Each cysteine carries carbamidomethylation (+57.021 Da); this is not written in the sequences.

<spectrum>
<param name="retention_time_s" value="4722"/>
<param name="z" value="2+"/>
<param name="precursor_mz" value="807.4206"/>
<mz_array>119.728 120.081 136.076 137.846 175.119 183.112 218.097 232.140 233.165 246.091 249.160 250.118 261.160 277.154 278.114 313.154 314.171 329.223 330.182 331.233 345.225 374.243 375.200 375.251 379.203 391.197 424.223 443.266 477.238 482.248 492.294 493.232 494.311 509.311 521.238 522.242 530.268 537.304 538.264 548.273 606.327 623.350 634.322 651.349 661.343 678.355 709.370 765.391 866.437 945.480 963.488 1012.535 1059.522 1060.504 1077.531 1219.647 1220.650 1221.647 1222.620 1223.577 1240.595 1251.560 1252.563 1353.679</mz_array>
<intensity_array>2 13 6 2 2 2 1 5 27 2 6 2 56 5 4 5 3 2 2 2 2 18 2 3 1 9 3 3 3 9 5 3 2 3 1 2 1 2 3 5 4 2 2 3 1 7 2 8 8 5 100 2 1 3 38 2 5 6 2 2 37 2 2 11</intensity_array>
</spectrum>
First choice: LFIYNPTSGEFLGR
Certainty: confident, 99%
Mass error: +1.1 ppm | Explained intensity: 85% | Residues the ladder does not order: L1-F2, G9-E10
Matched peaks:
ion	m/z
Imm-F	120.081
Imm-Y	136.076
y1	175.119
y2	232.140
a2	233.165
int(IY-CO)	249.160
int(YN-CO)	250.118
b2	261.160
int(IY)	277.154
int(YN)	278.114
y3	345.225
b3	374.243
int(IYN)	391.197
int(FIY)	424.223
y9 2+	482.248
y4	492.294
a4	509.311
y10-H2O 2+	530.268
b4	537.304
int(FIYN)	538.264
a5	623.350
b5-NH3	634.322
b5	651.349
y6	678.355
y7	765.391
y8	866.437
y9-H2O	945.480
y9	963.488
y10-H2O	1059.522
y10-NH3	1060.504
y10	1077.531
y11-NH3	1223.577
y11	1240.595
y12	1353.679

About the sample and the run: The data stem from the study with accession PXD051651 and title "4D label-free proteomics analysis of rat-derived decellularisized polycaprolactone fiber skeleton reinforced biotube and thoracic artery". Organism(s): Rattus norvegicus. Proteins were proteolysed with trypsin. Which instrument and fragmentation? Orbitrap Fusion and HCD.